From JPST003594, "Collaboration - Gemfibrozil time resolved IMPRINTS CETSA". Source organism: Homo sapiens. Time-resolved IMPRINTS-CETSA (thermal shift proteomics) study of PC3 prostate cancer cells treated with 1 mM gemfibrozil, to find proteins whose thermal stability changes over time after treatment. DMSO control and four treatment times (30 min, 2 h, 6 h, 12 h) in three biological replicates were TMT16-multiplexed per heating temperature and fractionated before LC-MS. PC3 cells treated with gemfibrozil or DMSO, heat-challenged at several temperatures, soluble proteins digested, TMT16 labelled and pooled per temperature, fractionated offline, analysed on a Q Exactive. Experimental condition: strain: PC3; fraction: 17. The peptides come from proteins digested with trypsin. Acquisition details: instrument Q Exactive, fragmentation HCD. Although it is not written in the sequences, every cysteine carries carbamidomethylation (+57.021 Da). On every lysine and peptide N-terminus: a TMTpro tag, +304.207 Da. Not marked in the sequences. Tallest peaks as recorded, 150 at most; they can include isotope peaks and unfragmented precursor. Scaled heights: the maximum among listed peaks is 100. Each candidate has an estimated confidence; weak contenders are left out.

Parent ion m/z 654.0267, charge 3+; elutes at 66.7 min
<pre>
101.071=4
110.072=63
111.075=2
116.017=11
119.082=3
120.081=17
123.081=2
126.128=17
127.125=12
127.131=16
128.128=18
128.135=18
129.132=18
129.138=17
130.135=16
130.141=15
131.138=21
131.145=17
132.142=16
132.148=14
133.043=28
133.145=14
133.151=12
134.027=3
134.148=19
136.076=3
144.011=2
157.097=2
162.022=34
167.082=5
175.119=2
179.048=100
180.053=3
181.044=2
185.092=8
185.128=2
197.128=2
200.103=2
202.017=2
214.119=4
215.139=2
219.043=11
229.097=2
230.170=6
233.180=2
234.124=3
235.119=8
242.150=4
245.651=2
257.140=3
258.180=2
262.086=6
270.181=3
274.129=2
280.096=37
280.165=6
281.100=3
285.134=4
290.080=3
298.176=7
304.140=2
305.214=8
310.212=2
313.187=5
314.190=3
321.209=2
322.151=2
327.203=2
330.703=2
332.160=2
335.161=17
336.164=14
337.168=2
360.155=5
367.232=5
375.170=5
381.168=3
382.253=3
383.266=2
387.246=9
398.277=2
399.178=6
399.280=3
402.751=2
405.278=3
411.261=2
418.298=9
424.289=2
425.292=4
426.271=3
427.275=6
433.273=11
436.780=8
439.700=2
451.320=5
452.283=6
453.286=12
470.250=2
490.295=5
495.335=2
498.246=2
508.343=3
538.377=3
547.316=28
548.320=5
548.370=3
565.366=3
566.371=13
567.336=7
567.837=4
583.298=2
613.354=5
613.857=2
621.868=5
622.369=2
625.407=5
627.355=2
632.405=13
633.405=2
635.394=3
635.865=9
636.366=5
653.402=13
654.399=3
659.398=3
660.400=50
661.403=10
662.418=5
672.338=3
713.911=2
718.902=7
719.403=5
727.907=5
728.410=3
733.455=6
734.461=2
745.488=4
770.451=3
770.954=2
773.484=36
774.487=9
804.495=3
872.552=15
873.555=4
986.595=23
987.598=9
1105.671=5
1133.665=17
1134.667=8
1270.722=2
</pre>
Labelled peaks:
ion	m/z
y1+	179.048
imm. H	110.072
b4+	660.400
y2+	280.096
b5+	773.484
b3+	547.316
imm. C(cam)	133.043
b7+	986.595
reporter	131.138
reporter	134.148
reporter	129.132
reporter	128.135
reporter	128.128
reporter	126.128
b8+	1133.665
imm. F	120.081
reporter	131.145
reporter	129.138
reporter	127.131
reporter	130.135
reporter	132.142
b6+	872.552
reporter	130.141
reporter	132.148
reporter	133.145
a4+	632.405
reporter	133.151
reporter	127.125
b1+	433.273
b4+ M+1	661.403
b5+ M+1	774.487
b9++	635.865
b7+ M+1	987.598
internal-PS	185.092
b8+ M+1	1134.667
whole tag	305.214
internal-HP	235.119
internal-PSI	298.176
b11-H2O++	718.902
y2-H2O+	262.086
internal-PSI-H2O	280.165
internal-NFH	399.178
b11-H2O++ M+1	719.403
b2+	490.295
internal-PS-H2O	167.082
b9++ M+1	636.366
y3-H2O+	375.170
a8+	1105.671
b3+ M+1	548.320
b11++	727.907
b6+ M+1	873.555
internal-VN	214.119
internal-FH	285.134
imm. Q	101.071
a5+	745.488
internal-FH-CO	257.140
y1+ M+1	180.053
y6-H2O+	672.338
b11++ M+1	728.410
a1+	405.278
y2+ M+1	281.100
a4+ M+1	633.405
imm. H M+1	111.075
internal-LT-H2O	197.128
internal-LVN	327.203
internal-PSIL	411.261
internal-VNFH	498.246
internal-PS-CO	157.097
internal-GLLV	383.266
internal-HPS-H2O	304.140
internal-HPS	322.151
b9+	1270.722
b9-NH3++	627.355
internal-LT	215.139
Rank 1: QGGLLVNFHPSILTC (high)
PTMs: only the fixed ones | Elemental formula: C82[13C]7H143N21[15N]2O24S | Intensity explained: 72% | Bond coverage: 12 of 14 | Protein: Cullin-associated NEDD8-dissociated protein 1 (CAND1, Q86VP6) | Species: Homo sapiens